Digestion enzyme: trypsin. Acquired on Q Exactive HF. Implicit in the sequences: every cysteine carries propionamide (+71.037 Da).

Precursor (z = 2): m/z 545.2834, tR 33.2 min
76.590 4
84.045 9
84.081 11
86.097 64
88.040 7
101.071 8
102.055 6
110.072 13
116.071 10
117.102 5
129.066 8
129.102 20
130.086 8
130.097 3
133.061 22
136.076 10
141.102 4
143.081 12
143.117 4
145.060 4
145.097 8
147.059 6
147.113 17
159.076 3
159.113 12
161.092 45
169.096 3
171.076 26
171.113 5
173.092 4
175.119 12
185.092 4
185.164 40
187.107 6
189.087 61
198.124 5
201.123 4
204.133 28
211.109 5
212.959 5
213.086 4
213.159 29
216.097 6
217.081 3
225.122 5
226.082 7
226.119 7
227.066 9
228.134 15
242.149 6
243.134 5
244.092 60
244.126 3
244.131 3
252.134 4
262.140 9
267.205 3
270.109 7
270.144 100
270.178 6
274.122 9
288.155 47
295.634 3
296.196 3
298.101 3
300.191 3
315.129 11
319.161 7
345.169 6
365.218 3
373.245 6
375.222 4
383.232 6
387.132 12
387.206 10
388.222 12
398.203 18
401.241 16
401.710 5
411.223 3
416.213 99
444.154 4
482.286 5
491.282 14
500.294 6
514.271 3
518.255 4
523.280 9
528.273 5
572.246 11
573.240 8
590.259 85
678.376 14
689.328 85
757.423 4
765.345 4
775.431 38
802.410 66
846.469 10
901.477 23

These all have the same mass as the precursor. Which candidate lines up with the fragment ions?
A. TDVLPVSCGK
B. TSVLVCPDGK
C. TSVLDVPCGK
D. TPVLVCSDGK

Answer B: TSVLVCPDGK.

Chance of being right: 0.99
Annotated peaks: {"y1+": 147.113, "y2+": 204.133, "y3+": 319.161, "y4+": 416.213, "y5+": 590.259, "y5++": 295.634, "y6+": 689.328, "y6++": 345.169, "y7+": 802.410, "y7++": 401.710, "y8+": 901.477, "b2+": 189.087, "b3+": 288.155, "b4+": 401.241, "y1-H2O+": 129.102, "y1-NH3+": 130.086, "y2-NH3+": 187.107, "y4-H2O+": 398.203, "y5-H2O+": 572.246, "y5-NH3+": 573.240, "b2-H2O+": 171.076, "b3-H2O+": 270.144, "b4-H2O+": 383.232, "a2+": 161.092, "a4+": 373.245, "internal-PD-CO": 185.092, "internal-VL-CO": 185.164, "internal-PD": 213.086, "internal-VL": 213.159, "internal-PDG": 270.109, "internal-VC": 274.122, "internal-SVL": 300.191, "internal-CPD": 387.132, "internal-LVC": 387.206, "internal-CPDG": 444.154, "imm K-NH3": 84.081, "imm L/I": 86.097, "imm D": 88.040}